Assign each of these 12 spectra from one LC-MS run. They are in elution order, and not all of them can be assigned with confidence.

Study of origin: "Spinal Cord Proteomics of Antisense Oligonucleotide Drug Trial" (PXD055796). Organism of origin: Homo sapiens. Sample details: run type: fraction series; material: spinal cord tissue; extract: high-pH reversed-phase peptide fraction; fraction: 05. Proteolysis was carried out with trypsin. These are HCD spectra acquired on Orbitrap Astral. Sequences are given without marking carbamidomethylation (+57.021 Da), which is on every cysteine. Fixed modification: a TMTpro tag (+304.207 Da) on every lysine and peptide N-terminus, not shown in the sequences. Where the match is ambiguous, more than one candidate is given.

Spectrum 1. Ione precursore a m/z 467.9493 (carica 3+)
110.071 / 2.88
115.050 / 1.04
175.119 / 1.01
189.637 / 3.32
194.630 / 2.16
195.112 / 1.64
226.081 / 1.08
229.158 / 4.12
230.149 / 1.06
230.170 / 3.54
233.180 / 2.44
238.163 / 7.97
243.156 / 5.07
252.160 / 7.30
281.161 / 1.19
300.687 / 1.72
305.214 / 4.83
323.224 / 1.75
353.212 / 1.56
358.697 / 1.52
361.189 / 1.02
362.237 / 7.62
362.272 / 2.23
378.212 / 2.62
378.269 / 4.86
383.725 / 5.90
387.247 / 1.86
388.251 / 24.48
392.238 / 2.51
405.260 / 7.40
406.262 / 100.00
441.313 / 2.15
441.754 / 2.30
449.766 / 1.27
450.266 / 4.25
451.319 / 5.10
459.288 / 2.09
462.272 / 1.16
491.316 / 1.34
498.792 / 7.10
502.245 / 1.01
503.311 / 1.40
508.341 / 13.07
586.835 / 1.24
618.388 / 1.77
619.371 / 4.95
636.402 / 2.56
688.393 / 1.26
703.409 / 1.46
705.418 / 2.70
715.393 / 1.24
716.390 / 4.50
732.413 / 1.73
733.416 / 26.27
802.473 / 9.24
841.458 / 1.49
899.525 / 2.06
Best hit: TPPPS[-18.0106]QGK (very likely, 90%)
Modified residues: dehydration on S5 | Molecular formula: C51[13C]14H106N12[15N]4O17 | Matched intensity: 54% | Backbone bonds with an ion: 7 of 7
Ions assigned: int PP (195.11), cleaved tag (305.21), y4^2+ (353.21), int PPPS[-18.0106] (361.19), a1 (378.27), b1 (406.26), y6-NH3^2+ (441.75), y6^2+ (450.27), y1 (451.32), precursor-NH3^3+ (462.27), y2-NH3 (491.32), y7^2+ (498.79), b2 (503.31), y2 (508.34), y3-H2O (618.39), y3-NH3 (619.37), y3 (636.40), y4-NH3 (688.39), y4 (705.42), y5 (802.47), y6 (899.53)

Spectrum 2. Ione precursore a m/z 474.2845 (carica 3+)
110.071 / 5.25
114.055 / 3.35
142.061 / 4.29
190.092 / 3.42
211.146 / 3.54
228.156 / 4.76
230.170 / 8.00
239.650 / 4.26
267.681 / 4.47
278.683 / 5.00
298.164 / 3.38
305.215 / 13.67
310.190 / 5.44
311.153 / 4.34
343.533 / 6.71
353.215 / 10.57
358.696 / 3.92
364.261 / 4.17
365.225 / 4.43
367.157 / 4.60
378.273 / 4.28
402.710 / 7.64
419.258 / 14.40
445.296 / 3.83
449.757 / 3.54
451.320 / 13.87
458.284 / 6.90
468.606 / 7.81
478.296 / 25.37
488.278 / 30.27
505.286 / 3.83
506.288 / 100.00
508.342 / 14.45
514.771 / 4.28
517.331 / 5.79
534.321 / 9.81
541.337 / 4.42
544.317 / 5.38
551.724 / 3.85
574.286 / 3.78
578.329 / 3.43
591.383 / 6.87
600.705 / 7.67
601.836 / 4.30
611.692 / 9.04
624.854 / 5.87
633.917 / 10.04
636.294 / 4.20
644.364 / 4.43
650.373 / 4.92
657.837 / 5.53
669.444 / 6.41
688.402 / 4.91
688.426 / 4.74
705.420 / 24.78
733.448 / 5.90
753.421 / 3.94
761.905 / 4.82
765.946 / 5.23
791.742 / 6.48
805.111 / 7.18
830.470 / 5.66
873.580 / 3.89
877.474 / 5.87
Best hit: GGSPLNT[-18.0106]GK (very likely, 90%)
Modified residues: dehydration on T7 | Molecular formula: C50[13C]14H107N13[15N]4O18 | Matched intensity: 53% | Backbone bonds with an ion: 6 of 8
Ions assigned: int PL (211.15), cleaved tag (305.22), y4^2+ (353.22), b2 (419.26), y1 (451.32), y6^2+ (458.28), precursor-NH3^3+ (468.61), a3 (478.30), b3-H2O (488.28), b3 (506.29), y2 (508.34), y3 (591.38), y4-NH3 (688.40), y4 (705.42), b6 (830.47)

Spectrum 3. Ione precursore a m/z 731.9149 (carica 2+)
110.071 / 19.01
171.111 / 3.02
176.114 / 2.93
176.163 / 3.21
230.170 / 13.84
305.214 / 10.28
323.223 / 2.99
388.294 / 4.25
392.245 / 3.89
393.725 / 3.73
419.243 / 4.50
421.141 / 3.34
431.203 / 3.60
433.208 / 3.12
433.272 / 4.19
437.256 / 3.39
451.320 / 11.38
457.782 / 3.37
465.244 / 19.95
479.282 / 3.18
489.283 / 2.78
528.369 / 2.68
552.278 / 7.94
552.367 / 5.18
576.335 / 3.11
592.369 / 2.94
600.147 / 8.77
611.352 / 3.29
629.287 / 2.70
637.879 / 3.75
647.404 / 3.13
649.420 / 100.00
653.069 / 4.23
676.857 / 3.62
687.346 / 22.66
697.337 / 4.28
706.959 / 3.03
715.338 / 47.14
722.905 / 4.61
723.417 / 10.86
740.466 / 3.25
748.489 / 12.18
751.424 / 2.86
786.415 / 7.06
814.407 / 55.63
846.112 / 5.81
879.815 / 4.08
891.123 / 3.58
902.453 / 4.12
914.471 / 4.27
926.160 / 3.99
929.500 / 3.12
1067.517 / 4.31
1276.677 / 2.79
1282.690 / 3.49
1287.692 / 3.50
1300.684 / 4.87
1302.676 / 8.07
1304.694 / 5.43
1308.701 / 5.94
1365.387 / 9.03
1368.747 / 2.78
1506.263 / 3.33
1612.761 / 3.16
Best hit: CSYVPTK (near certain, 99%)
Modified residues: only the fixed ones | Molecular formula: C53[13C]14H109N11[15N]4O18S | Matched intensity: 56% | Backbone bonds with an ion: 6 of 6
Ions assigned: cleaved tag (305.21), y1 (451.32), b1 (465.24), b2 (552.28), y2 (552.37), y3 (649.42), a3 (687.35), b3 (715.34), precursor-H2O^2+ (722.91), y4 (748.49), a4 (786.42), b4 (814.41)

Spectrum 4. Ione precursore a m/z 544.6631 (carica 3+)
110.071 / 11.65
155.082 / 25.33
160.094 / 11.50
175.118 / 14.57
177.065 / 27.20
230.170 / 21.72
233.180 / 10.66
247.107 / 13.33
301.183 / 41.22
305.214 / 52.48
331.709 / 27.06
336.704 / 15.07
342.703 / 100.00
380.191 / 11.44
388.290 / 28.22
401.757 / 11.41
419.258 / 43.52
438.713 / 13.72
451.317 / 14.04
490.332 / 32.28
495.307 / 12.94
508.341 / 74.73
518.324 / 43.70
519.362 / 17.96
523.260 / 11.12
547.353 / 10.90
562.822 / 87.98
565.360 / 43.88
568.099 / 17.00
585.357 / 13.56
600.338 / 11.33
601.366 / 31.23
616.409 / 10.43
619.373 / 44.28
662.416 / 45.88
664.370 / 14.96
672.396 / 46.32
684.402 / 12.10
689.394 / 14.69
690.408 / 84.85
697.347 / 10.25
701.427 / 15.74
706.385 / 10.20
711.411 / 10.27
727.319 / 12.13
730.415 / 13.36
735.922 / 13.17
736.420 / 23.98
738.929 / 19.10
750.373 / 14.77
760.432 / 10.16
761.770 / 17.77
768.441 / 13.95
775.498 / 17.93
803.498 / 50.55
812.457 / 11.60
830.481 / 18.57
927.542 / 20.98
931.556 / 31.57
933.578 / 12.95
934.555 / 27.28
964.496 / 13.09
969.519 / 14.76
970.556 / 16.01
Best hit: no reliable match

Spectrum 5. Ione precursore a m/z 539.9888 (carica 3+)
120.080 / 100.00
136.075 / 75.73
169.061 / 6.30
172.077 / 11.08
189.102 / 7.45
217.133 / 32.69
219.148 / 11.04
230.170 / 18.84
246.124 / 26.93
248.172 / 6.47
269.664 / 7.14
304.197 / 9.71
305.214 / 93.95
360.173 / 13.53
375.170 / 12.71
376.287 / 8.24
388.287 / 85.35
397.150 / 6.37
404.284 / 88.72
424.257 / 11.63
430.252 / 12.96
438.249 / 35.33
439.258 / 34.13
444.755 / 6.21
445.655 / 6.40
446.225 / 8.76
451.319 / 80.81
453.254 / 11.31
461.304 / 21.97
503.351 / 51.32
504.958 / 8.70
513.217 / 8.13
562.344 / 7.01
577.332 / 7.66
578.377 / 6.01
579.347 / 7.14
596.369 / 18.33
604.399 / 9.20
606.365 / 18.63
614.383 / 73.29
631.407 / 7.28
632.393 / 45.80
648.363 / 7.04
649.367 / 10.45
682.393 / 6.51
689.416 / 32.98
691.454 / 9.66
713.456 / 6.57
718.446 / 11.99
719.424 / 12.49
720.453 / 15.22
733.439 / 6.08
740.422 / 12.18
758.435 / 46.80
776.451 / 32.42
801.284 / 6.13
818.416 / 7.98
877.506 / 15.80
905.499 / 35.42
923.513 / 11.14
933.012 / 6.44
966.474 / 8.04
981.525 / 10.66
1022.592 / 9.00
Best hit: no peptide assigned

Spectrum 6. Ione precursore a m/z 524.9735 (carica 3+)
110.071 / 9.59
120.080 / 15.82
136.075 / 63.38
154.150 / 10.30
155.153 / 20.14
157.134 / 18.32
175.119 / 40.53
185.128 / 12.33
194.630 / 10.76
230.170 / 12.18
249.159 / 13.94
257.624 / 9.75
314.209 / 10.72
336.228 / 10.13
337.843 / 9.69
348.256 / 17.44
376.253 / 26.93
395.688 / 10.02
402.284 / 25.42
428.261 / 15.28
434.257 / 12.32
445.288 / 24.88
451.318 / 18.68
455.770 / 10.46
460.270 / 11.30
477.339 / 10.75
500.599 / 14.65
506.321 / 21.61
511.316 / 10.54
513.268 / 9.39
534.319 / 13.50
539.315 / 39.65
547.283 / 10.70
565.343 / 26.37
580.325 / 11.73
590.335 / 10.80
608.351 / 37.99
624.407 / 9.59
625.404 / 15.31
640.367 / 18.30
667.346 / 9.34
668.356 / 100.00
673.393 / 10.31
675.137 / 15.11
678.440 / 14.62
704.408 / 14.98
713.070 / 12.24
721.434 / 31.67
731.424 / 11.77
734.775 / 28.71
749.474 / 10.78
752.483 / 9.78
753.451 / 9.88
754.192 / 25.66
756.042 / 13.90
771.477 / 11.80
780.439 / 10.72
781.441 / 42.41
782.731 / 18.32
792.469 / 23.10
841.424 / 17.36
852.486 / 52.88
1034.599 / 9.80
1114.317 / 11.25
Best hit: AYELALYLR[+0.9840]R (very likely, 90%)
Modified residues: citrullination on R9 | Molecular formula: C67[13C]7H118N16[15N]2O19 | Matched intensity: 51% | Backbone bonds with an ion: 8 of 9
Ions assigned: imm Y (136.08), int LA-CO (157.13), y1 (175.12), int LA (185.13), a1 (348.26), b1 (376.25), y3-NH3 (428.26), y3 (445.29), a2 (511.32), b2 (539.32), y9-H2O^2+ (590.34), y4 (608.35), a3 (640.37), b3 (668.36), y5-NH3 (704.41), y5 (721.43), a4 (753.45), b4 (781.44), y6 (792.47), b5 (852.49), y8 (1034.60)

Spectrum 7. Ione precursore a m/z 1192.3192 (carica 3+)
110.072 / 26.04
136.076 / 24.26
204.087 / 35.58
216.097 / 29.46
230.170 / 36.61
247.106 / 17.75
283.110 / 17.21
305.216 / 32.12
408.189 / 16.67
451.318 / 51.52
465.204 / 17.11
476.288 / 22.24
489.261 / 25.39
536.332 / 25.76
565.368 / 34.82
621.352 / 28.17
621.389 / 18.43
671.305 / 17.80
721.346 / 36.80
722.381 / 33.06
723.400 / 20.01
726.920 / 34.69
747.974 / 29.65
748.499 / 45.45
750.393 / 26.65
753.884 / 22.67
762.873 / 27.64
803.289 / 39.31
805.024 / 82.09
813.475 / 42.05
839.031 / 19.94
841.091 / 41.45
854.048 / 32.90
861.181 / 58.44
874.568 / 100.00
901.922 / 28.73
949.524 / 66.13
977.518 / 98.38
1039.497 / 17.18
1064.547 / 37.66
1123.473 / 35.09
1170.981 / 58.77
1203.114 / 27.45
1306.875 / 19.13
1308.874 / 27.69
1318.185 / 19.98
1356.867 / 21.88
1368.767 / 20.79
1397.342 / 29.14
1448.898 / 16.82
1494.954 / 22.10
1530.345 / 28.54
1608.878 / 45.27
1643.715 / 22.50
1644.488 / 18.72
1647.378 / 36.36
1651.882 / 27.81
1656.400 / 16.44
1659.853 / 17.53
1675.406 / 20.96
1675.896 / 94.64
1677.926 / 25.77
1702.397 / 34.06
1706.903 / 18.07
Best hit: TSQENISFETM[+15.9949]YDVLSTKPVLNK as its M+2 isotope (very likely, 90%)
Modified residues: oxidation on M11 | Molecular formula: C140[13C]21H261N31[15N]6O50S | Matched intensity: 29% | Backbone bonds with an ion: 10 of 22
Ions assigned: imm Y (136.08), cleaved tag (305.22), y1 (451.32), y2 (565.37), b3 (621.35), int STK (621.39), y8^2+ (747.97), b4 (750.39), y10^2+ (854.05), y5 (874.57), a6 (949.52), b6 (977.52), b7 (1064.55), y6 (1306.88), y8 (1494.95)

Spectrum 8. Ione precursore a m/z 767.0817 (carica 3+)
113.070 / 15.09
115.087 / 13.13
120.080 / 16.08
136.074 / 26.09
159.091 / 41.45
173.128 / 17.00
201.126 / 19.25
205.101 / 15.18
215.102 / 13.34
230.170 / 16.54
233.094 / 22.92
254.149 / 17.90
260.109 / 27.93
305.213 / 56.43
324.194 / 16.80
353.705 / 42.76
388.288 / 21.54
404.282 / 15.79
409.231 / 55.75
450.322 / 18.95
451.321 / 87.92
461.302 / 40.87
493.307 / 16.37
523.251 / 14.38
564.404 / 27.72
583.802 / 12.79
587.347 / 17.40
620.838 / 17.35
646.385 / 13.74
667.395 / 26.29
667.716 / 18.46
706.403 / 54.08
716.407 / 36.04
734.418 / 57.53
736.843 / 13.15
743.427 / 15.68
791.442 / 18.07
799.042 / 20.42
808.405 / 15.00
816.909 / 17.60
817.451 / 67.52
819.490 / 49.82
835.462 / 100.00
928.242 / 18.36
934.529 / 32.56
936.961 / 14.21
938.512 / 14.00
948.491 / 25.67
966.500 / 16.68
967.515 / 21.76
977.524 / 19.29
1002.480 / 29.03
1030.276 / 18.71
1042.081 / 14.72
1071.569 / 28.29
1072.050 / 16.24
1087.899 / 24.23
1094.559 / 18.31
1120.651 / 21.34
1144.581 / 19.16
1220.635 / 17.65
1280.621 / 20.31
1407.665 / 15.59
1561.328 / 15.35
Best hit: none found

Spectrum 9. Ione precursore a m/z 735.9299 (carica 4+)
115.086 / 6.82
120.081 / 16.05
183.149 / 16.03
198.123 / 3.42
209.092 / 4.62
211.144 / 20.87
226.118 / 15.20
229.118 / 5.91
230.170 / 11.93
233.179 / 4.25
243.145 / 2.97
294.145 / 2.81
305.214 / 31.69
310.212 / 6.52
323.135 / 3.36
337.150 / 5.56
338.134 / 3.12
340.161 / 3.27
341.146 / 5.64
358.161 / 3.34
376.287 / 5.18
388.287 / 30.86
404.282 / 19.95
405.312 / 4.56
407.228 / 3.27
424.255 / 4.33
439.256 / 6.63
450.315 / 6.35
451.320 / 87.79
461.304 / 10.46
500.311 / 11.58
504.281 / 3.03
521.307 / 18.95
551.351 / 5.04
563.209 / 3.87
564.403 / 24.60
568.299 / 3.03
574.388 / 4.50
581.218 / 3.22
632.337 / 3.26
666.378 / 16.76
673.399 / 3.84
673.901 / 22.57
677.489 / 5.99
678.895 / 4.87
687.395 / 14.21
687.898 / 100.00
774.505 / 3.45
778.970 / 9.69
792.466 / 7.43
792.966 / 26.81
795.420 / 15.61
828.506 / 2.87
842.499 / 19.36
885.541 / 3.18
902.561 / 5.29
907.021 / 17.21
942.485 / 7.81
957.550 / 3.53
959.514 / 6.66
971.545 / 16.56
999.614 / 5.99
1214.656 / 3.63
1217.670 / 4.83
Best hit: VFDEFKPLVEEPQN[-17.0265]LIK (toss-up, 60%) or VFDEFKPLVEEPQ[-17.0265]NLIK (long shot, 15%)
Ions assigned (first sequence): imm F (120.08), int PL-CO (183.15), int PQ-CO (198.12), int PL (211.14), int PQ (226.12), int VE (229.12), cleaved tag (305.21), int PLV (310.21), int PQN[-17.0265] (323.14), int VEE (358.16), a1 (376.29), b1 (404.28), int PLVE (439.26), y1 (451.32), y6^2+ (500.31), b2 (551.35), y2 (564.40), int PLVEE (568.30), b3 (666.38), y3 (677.49), b6^2+ (687.90), y4 (774.51), b8^2+ (792.97), b4 (795.42), b9^2+ (842.50), y5-NH3 (885.54), y5 (902.56), b10^2+ (907.02), b5 (942.49), b11^2+ (971.55), y6 (999.61)

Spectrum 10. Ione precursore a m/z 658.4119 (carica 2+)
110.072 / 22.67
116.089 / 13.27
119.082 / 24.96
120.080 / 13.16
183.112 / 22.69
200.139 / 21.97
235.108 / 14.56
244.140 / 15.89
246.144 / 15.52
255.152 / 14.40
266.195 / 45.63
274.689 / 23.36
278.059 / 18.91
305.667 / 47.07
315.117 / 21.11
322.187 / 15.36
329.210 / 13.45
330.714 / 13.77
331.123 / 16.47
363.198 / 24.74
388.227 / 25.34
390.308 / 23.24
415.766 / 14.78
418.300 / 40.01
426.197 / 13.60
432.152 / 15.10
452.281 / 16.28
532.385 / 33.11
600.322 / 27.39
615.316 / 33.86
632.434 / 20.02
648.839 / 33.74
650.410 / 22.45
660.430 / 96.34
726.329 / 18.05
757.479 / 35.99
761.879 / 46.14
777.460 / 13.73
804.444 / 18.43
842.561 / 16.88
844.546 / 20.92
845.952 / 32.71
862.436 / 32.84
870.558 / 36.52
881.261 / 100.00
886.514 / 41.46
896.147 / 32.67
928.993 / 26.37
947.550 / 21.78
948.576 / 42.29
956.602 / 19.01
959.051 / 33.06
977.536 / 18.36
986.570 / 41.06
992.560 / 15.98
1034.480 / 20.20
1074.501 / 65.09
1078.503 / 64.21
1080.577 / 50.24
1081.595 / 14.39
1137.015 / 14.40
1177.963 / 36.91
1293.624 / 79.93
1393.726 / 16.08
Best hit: LLEPLVTQV (toss-up, 60%)
Ions assigned: y2 (246.14), a1 (390.31), b1 (418.30), a3 (632.43), b3 (660.43), b4 (757.48), b5 (870.56)

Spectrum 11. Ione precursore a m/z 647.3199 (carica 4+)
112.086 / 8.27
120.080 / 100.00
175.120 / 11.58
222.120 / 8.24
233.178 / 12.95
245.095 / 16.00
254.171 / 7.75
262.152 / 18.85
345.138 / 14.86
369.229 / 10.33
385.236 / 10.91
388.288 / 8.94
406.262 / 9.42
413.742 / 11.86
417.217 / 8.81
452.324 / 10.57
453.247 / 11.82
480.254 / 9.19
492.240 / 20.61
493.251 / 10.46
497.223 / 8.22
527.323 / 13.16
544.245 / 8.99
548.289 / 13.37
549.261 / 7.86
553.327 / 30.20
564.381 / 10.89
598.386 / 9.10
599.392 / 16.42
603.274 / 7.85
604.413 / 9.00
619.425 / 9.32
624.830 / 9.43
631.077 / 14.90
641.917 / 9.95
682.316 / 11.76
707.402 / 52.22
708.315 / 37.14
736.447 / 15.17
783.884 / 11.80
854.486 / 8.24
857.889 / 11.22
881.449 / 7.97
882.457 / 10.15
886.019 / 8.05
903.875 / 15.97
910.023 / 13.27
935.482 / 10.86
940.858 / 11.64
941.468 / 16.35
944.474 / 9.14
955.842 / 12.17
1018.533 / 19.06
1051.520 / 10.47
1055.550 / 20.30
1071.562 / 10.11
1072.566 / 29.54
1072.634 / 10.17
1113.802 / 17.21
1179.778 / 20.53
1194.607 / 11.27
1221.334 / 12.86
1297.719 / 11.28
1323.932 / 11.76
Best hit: TFPGFFSPM[+15.9949]LGEFVSETESR as its M+1 isotope (likely, 80%) or TFPGFFSP[+15.9949]MLGEFVSETESR as its M+1 isotope (long shot, 10%)
Ions assigned (first sequence): imm R-NH3 (112.09), imm F (120.08), y1 (175.12), y2 (262.15), b1 (406.26), y4 (492.24), int PM[+15.9949]LGE (544.25), b2 (553.33), y5-H2O (603.27), b4 (707.40), y6 (708.32), b5 (854.49), y15-NH3^2+ (857.89)

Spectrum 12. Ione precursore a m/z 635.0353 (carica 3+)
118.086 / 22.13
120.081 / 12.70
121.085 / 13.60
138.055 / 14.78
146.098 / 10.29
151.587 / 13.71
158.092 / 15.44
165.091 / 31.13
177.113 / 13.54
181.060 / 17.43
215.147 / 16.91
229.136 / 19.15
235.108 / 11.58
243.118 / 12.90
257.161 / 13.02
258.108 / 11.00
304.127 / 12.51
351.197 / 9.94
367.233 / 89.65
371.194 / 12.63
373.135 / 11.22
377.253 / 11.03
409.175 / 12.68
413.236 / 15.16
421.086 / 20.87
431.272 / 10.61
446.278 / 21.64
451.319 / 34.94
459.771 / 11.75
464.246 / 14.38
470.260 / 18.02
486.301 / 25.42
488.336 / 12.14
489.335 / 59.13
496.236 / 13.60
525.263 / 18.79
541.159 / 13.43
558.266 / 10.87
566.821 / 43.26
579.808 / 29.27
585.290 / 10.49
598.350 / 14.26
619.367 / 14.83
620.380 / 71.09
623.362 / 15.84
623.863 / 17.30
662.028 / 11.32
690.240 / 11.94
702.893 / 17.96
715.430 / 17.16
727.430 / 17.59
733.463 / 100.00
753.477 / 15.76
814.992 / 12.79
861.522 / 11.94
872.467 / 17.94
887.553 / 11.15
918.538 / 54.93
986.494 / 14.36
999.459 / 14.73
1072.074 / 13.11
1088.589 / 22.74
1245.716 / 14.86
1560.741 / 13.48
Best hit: ALMLQGVDLLADAVAV (very likely, 90%)
Modified residues: only the fixed ones | Molecular formula: C79[13C]7H148N18[15N]2O25S | Matched intensity: 28% | Backbone bonds with an ion: 7 of 15
Ions assigned: y1 (118.09), int ADA (258.11), int LADA (371.19), int DLLA (413.24), b2 (489.34), b3 (620.38), b4 (733.46), b5 (861.52), b6 (918.54), b9 (1245.72)